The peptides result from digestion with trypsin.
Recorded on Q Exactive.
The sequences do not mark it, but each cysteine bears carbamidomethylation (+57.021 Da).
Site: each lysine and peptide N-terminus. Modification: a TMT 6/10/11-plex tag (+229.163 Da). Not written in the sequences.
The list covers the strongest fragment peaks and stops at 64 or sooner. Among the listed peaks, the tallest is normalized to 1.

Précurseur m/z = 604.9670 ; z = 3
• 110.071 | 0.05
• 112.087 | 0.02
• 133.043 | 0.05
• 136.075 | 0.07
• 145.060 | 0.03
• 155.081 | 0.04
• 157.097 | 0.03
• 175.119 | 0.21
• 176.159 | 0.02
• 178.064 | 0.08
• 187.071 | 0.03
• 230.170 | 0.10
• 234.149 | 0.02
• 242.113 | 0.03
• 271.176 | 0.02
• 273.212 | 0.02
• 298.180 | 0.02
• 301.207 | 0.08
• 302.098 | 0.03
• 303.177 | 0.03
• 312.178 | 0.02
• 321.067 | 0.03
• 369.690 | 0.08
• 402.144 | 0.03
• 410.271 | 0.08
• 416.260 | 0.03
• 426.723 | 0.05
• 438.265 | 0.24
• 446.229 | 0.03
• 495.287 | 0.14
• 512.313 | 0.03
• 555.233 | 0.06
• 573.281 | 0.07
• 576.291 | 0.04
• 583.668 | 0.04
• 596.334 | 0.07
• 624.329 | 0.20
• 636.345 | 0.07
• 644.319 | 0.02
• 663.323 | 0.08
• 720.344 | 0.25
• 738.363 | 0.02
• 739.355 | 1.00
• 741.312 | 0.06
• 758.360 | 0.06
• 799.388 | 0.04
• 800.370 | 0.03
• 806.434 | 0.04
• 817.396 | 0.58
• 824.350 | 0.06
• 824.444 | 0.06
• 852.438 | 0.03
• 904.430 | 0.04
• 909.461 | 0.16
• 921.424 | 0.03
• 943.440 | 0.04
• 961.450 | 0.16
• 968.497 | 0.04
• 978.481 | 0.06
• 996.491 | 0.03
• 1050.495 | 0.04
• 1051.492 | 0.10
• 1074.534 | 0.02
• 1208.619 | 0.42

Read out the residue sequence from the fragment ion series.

With m/z 604.9670 and charge 3+, the precursor has a neutral mass of 1811.879 Da.

The y ladder begins at 19.018 (water plus a proton) and is read from the C-terminus:
y1 175.119: +156.101 = R
y2 303.177: +128.058 = Q
y3 416.260: +113.083 = L/I
y4 576.291: +160.031 = C(+57.02)
y5 663.323: +87.032 = S
y6 720.344: +57.021 = G
y7 817.396: +97.052 = P
y8 904.430: +87.034 = S
y9 961.450: +57.020 = G
y10 1074.534: +113.084 = L/I
Difference between MH+ and the last y ion: 738.35 = residues left unassigned

Series: b; read from: N-terminus; start: a proton (1.007):
b1 301.207: +300.200 = A with the terminal +229.16
b2 438.265: +137.058 = H
b3 495.287: +57.022 = G
b4 624.329: +129.042 = possibly E
b5 739.355: +115.026 = D
b6 852.438: +113.083 = L/I
b7 909.461: +57.023 = G
b8 996.491: +87.030 = S

These singly charged ions give only part of the sequence: AHG{129.042}DLGSPGSCLQR. Any L could be I.

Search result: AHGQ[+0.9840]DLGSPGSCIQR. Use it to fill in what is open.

129.042 = Q[+0.9840] (calculated 129.043)
Whole peptide: calculated 1811.879 Da, measured 1811.879.

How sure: secure
What each peak is:
110.071	Imm-H
112.087	Imm-R-NH3
133.043	Imm-C(cam)
145.060	GS internal
155.081	PG internal
175.119	y1
187.071	GQ[+0.9840] internal
230.170	intact tag
242.113	GSP internal
273.212	a1
301.207	b1
302.098	GQ[+0.9840]D internal
303.177	y2
402.144	PGSC internal
410.271	a2
416.260	y3
426.723	b6++
438.265	b2
446.229	b7-H2O++
495.287	b3
576.291	y4
596.334	a4
624.329	b4
663.323	y5
720.344	y6
739.355	b5
799.388	y7-H2O
800.370	y7-NH3
817.396	y7
824.444	a6
852.438	b6
904.430	y8
909.461	b7
943.440	y9-H2O
961.450	y9
968.497	a8
978.481	b8-H2O
996.491	b8
1074.534	y10